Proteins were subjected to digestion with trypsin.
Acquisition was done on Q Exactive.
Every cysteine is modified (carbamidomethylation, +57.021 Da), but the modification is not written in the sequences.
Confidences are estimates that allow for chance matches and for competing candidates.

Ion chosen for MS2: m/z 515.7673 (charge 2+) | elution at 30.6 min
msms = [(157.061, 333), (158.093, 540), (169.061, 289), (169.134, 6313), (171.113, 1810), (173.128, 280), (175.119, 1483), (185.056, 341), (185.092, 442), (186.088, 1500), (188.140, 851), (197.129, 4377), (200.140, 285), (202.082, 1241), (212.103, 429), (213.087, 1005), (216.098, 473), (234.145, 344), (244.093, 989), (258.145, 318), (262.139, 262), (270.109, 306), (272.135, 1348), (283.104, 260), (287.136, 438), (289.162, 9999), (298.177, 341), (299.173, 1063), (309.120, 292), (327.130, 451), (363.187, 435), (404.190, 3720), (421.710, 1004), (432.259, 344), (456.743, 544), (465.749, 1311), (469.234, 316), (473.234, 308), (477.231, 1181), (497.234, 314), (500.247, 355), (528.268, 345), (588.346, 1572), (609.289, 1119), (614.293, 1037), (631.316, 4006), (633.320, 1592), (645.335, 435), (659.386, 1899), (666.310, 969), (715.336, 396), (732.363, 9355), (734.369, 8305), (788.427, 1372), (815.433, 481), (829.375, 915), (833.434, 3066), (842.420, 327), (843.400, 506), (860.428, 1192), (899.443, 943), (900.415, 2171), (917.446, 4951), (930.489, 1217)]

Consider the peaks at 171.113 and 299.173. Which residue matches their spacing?
The difference is 128.060, which corresponds to glutamine (Q), residue mass 128.059.

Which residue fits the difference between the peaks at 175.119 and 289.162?
It works out to 114.043, which fits asparagine (N) (residue mass 114.043).

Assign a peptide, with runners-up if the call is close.
  LGQTNLDNR	almost certain, 99%

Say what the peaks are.
- 289.162: y2
- 732.363: y6
- 917.446: y8
- 631.316: y5
- 404.190: y3
- 900.415: y8-NH3
- 171.113: b2
- 186.088: internal GQ
- 175.119: y1
- 272.135: y2-NH3
- 860.428: y7
- 299.173: b3
- 614.293: y5-NH3
- 421.710: y7-H2O++
- 899.443: y8-H2O
- 158.093: y1-NH3
- 843.400: y7-NH3
- 216.098: internal TN
- 287.136: internal GQT
- 715.336: y6-NH3
- 500.247: y4-NH3
- 842.420: y7-H2O
- 497.234: b5-NH3

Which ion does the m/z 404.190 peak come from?
m/z 404.190 is due to y3, that is, the last 3 residues (DNR), charge 1+.

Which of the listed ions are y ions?
y1, y2, y3, y5, y6, y7 and y8.

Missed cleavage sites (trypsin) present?
Count: 0.

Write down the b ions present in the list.
b2 and b3.